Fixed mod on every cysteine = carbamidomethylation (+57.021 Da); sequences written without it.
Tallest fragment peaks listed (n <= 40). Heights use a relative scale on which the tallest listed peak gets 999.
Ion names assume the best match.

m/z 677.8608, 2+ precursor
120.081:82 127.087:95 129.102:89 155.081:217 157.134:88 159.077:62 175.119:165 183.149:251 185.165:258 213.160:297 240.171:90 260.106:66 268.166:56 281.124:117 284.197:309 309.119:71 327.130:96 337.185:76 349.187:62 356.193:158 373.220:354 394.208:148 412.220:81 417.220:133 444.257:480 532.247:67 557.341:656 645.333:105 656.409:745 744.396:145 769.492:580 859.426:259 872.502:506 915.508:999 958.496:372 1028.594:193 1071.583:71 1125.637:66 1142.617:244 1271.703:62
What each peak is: 175.12 y1; 373.22 y3; 915.51 y8; 1028.59 y9; 1125.64 y10; 327.13 b4; 356.19 y3-NH3; 309.12 b4-H2O; 268.17 internal GPI; 284.20 internal IAV
Sequences that fit: {"GDGPIAVIVCPTR": 0.85, "anything else": 0.15}
Mods: only the fixed ones
Precursor error: -0.3 ppm
Share of listed intensity explained: 28%
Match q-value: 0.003
Protein: ATP-dependent RNA helicase DDX42 (DDX42, Q86XP3)
Protein positions: 324-336
Order not fixed by the main ion series: G1-G3, A6-C10, P11-T12

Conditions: The sample was obtained from Homo sapiens. Conditions of this sample: strain: MCF7; material: whole cell lysate; extract: affinity pull-down on immobilised UNC0965 (biotinylated UNC0638). Protease for the digest: trypsin. Acquisition was done on Q Exactive. Fragments with a clear isotope pattern were recalculated as singly charged ions.